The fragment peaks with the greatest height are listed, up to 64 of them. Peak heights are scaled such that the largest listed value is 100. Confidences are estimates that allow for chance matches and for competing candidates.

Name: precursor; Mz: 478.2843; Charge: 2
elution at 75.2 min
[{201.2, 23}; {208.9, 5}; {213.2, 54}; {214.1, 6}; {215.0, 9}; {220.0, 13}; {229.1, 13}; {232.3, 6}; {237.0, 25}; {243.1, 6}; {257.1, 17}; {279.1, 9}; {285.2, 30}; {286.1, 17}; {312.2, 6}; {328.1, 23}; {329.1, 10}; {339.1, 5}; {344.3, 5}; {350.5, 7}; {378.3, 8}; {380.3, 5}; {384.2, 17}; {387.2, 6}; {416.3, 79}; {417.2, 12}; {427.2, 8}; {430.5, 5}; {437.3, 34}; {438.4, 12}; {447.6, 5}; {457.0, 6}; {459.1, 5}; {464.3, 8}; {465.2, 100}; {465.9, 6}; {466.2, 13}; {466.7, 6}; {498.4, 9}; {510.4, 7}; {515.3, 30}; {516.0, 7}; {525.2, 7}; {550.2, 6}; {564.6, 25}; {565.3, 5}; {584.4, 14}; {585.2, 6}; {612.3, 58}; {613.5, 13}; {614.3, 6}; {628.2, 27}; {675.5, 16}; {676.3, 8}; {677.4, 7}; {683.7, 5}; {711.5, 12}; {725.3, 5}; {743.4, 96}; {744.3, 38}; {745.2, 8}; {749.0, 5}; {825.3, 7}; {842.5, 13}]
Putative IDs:
1. LVDIVHFL - 0.99
Molecular formula: C47H74N10O11; Monoisotopic mass: 954.5539 Da; Error: +0.2 ppm; Matched intensity: 36%; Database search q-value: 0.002; Peptide ends: one end was not made by the enzyme; Order not shown by the fragments: F7-L8
Ions assigned:
[{201.2, 23} <?>; {208.9, 5} <?>; {213.2, 54} <b2>; {214.1, 6} <?>; {215.0, 9} <?>; {220.0, 13} <?>; {229.1, 13} <?>; {232.3, 6} <?>; {237.0, 25} <?>; {243.1, 6} <?>; {257.1, 17} <?>; {279.1, 9} <y2>; {285.2, 30} <?>; {286.1, 17} <?>; {312.2, 6} <?>; {328.1, 23} <b3>; {329.1, 10} <?>; {339.1, 5} <?>; {344.3, 5} <?>; {350.5, 7} <?>; {378.3, 8} <?>; {380.3, 5} <?>; {384.2, 17} <?>; {387.2, 6} <?>; {416.3, 79} <y3>; {417.2, 12} <y3 iso1>; {427.2, 8} <?>; {430.5, 5} <?>; {437.3, 34} <?>; {438.4, 12} <?>; {447.6, 5} <?>; {457.0, 6} <?>; {459.1, 5} <?>; {464.3, 8} <?>; {465.2, 100} <?>; {465.9, 6} <?>; {466.2, 13} <?>; {466.7, 6} <?>; {498.4, 9} <?>; {510.4, 7} <?>; {515.3, 30} <y4>; {516.0, 7} <?>; {525.2, 7} <?>; {550.2, 6} <?>; {564.6, 25} <?>; {565.3, 5} <?>; {584.4, 14} <?>; {585.2, 6} <?>; {612.3, 58} <?>; {613.5, 13} <?>; {614.3, 6} <?>; {628.2, 27} <y5>; {675.5, 16} <?>; {676.3, 8} <?>; {677.4, 7} <b6>; {683.7, 5} <?>; {711.5, 12} <?>; {725.3, 5} <?>; {743.4, 96} <y6>; {744.3, 38} <y6 iso1>; {745.2, 8} <?>; {749.0, 5} <?>; {825.3, 7} <?>; {842.5, 13} <y7>]

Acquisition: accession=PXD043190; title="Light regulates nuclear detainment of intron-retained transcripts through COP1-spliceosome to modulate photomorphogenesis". This one is from Arabidopsis thaliana. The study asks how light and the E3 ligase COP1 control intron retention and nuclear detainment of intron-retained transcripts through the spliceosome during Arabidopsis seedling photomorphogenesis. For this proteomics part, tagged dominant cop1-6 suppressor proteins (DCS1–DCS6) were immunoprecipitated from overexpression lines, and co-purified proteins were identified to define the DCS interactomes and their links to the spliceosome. Experimental condition: genotype: DCS6 overexpression (YFP tag); treatment: immunoprecipitation bait DCS6 (YFP tag). Proteolytic enzyme: trypsin. The instrument in this experiment was Orbitrap Fusion; ions were fragmented by HCD. MS2 resolution: low (0.5 m/z tolerance).